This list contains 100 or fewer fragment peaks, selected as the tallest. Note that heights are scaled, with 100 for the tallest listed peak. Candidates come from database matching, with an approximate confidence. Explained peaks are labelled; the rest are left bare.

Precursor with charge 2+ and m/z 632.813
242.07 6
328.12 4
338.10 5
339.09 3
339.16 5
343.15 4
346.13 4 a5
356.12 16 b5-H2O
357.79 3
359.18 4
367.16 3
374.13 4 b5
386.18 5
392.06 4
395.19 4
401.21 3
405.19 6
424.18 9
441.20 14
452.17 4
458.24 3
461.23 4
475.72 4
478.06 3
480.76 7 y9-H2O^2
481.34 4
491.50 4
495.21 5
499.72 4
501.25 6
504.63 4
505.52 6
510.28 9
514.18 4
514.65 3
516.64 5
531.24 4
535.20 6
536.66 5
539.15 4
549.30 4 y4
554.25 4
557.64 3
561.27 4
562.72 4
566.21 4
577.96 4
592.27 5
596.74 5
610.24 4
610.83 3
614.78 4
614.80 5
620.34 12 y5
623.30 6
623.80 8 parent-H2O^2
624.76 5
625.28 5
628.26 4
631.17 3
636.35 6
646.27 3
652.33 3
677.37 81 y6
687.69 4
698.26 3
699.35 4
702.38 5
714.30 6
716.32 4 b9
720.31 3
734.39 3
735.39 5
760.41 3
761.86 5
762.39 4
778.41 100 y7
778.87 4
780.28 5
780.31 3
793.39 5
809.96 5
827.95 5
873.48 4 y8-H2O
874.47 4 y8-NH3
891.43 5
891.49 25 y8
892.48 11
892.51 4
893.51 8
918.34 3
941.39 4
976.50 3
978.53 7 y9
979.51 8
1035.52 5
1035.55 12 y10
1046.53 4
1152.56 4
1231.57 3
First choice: GGDGSLTGANLFR
Reliability: 50%
Close rivals: GGDGSLTGANIFR (50%)
The I/L forms fit the peaks equally well.

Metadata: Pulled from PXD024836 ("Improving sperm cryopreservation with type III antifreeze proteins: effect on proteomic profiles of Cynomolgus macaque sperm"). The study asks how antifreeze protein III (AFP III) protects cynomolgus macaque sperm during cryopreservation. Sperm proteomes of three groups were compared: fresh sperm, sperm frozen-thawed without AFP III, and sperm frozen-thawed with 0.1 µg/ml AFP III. Experimental condition: organism: Macaca fascicularis; material: sperm. The enzyme used for digestion was trypsin. The data come from timsTOF Pro.